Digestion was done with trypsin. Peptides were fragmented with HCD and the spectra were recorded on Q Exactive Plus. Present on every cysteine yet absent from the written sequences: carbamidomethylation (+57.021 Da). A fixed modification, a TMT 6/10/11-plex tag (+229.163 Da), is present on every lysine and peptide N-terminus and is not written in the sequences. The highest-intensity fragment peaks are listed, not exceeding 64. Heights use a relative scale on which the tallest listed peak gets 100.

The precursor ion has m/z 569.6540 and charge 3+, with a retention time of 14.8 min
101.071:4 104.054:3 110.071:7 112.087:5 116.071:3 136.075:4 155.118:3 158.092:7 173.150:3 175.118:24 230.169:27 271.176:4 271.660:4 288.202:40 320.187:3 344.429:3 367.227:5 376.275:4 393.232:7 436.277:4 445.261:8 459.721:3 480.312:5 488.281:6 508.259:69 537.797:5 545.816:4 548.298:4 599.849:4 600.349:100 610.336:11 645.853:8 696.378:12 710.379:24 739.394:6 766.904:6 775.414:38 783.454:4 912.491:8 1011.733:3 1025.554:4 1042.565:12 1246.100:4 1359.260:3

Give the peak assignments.
175.12,y1+
288.20,y2+
488.28,y4+
600.35,y8++
393.23,b1+
508.26,b2+
545.82,b5++
610.34,b6++
645.85,b7++
710.38,b8++
158.09,y1-NH3+
271.18,y2-NH3+
783.45,internal PQKEA
912.49,internal PQKEAE
101.07,Imm-Q
112.09,Imm-R-NH3
136.08,Imm-Y
230.17,cleaved tag

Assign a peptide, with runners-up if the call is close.
YDPQKEAELR, near certain